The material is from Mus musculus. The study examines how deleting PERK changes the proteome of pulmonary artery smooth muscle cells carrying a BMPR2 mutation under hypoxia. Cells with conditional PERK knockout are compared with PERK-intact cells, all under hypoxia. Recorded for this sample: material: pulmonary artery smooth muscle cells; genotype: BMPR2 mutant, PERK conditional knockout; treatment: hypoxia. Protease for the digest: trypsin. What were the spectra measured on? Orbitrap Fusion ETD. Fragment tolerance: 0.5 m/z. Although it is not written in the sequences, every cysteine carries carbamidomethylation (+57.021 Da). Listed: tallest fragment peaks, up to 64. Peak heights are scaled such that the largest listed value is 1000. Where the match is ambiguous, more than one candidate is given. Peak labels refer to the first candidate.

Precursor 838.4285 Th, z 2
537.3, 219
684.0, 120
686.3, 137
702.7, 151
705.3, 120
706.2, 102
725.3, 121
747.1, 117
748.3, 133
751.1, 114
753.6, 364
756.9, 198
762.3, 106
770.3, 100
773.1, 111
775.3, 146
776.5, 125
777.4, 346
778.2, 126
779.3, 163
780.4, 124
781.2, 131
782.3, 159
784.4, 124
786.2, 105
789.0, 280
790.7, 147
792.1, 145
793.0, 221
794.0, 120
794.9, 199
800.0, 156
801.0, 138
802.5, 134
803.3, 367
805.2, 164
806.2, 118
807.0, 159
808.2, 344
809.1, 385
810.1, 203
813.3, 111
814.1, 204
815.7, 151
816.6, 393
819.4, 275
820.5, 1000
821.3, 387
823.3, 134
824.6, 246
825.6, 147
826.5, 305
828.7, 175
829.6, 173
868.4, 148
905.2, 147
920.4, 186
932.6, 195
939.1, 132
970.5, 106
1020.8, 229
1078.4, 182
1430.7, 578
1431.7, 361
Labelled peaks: {"803.3": "y(15)++", "816.6": "b(7)", "1078.4": "y(11)", "1430.7": "b(14)", "1431.7": "b(14) M+1"}
Ranking: {"ALRQEFAASQAAADAR": 0.90}
Formula: C70H114N24O24
Monoisotopic mass: 1674.8438 Da
Bond coverage: 4 of 15
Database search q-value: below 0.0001
Source protein: Mitochondrial import inner membrane translocase subunit TIM16 (Pam16, Q9CQV1)
Species: Mus musculus
Measured neutral mass: 1674.842 Da